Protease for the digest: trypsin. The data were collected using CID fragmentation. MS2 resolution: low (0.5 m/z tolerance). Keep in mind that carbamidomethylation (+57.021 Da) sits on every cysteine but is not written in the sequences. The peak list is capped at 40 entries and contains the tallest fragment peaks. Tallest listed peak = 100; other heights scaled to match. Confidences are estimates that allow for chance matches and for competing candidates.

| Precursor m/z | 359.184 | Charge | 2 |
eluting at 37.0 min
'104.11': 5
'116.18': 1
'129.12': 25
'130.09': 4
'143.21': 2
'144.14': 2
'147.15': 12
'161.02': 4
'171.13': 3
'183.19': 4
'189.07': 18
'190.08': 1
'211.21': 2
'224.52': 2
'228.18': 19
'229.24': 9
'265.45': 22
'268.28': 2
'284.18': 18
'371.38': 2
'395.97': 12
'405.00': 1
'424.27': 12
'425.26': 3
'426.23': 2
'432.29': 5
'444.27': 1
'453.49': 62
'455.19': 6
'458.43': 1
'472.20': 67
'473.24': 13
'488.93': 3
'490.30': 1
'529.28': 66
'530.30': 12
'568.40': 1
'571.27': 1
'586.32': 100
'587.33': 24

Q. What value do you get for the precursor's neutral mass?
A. The calculation (m/z − 1.00728) × 2 returns 716.353 Da.

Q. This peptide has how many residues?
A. Residue count: 7.

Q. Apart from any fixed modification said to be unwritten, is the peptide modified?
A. None.

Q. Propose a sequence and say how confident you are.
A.
- MGPADVK - secure

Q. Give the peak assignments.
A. y1 +K (147.15), y4 +ADV (432.29), y5 +P (529.28), y5(2+) (265.45), y6 +G (586.32), b2 +MG (189.07), b5 +PAD (472.20), b6 +V (571.27), y1-H2O (129.12), y2-H2O (228.18), b2-H2O (171.13), b5-NH3 (455.19), a2 (161.02), b5 M+1 (473.24), y5 M+1 (530.30), y6 M+1 (587.33)

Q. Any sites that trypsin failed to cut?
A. Missed cleavages: none.